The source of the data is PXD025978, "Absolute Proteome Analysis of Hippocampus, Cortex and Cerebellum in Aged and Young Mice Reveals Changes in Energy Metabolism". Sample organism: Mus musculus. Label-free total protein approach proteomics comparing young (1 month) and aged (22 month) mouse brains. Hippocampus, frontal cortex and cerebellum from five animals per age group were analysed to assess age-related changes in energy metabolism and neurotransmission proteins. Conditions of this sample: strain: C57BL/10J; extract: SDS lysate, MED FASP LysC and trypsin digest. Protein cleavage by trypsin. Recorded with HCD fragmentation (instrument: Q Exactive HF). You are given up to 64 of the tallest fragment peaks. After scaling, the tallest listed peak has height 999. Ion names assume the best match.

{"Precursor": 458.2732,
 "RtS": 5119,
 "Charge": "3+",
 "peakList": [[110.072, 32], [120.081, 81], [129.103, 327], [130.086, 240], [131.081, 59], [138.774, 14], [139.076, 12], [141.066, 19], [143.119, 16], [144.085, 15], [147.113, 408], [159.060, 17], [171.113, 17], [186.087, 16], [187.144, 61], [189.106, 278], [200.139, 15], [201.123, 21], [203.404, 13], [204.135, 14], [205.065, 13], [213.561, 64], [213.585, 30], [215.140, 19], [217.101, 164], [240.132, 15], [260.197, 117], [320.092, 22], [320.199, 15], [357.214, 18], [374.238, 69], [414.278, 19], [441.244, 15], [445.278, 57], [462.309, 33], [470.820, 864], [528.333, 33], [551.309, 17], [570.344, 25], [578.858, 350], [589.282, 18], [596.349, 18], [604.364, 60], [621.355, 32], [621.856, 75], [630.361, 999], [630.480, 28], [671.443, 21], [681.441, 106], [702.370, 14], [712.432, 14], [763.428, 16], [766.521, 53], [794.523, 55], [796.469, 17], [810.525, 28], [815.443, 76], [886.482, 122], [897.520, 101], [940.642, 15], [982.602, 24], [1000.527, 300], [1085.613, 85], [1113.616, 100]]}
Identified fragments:
ion	m/z
y_1 +K	147.113
y_2 +L	260.197
y_3 +N	374.238
y_4 +A	445.278
y_6 +LL	671.443
y_7++ +R	414.278
y_8++ +I	470.820
y_9++ +D	528.333
y_10++ +T	578.858
y_11++ +C	630.361
b_2 +IC	217.101
b_7	815.443
b_10 +LAN	1113.616
y_1-H2O	129.103
y_1-NH3	130.086
y_3-NH3	357.214
y_7-NH3	810.525
y_8-NH3++	462.309
y_10-NH3++	570.344
y_11-H2O++	621.355
a_2	189.106
a_10	1085.613
AN internal	186.087
CT internal	205.065
CTD internal	320.092
Ranked matches:
1. ICTDIRLLANLK (prob. 0.99)
PTMs: none; Molecular formula: C60H109N17O17S; Theoretical neutral mass: 1371.7908 Da; Mass error: +5.1 ppm; Explained intensity: 73%; Backbone bonds with an ion: 11 of 11; Organism: Mus musculus; Stretches of unproven order: none